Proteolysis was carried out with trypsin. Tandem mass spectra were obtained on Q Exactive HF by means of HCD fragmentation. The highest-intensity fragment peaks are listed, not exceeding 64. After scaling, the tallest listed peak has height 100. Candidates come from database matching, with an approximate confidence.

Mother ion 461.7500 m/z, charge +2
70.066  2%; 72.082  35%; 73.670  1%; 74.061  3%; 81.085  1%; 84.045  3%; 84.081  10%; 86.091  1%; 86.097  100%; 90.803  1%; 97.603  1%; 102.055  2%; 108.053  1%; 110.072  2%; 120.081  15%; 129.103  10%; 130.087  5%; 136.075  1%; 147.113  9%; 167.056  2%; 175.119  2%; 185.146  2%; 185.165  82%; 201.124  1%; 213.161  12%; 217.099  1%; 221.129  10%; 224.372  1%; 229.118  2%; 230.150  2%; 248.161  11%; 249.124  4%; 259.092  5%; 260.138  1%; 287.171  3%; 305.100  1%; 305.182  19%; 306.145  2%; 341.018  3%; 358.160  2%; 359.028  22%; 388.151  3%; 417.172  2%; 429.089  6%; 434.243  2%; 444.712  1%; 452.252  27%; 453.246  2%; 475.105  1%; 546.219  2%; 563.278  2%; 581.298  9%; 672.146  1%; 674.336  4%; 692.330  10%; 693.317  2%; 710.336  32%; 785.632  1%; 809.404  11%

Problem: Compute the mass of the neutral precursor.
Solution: 921.485 Da, calculated as (m/z − 1.00728) × 2.

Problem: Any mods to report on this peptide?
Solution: No, there is none to report.

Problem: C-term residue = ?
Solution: The residue is lysine (K).

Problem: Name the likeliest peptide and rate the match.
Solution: LVEEFGTK
Match probability: 99%

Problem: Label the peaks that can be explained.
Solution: 72.082 [immonium V], 74.061 [immonium T], 84.045 [immonium E-H2O], 84.081 [immonium K-NH3], 86.097 [immonium L/I], 102.055 [immonium E], 120.081 [immonium F], 129.103 [y1-H2O+], 130.087 [y1-NH3+], 147.113 [y1+], 185.165 [a2+], 201.124 [internal VE-CO], 213.161 [b2+], 229.118 [internal VE], 230.150 [y2-H2O+], 248.161 [y2+], 259.092 [internal EE], 287.171 [y3-H2O+], 305.182 [y3+], 306.145 [internal FGT], 358.160 [internal VEE], 434.243 [y4-H2O+], 452.252 [y4+], 563.278 [y5-H2O+], 581.298 [y5+], 692.330 [y6-H2O+], 693.317 [y6-NH3+], 710.336 [y6+], 809.404 [y7+]

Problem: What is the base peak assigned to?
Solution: That peak, m/z 86.097, is immonium L/I: the immonium ion of leucine or isoleucine.

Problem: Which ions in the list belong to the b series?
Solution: b2.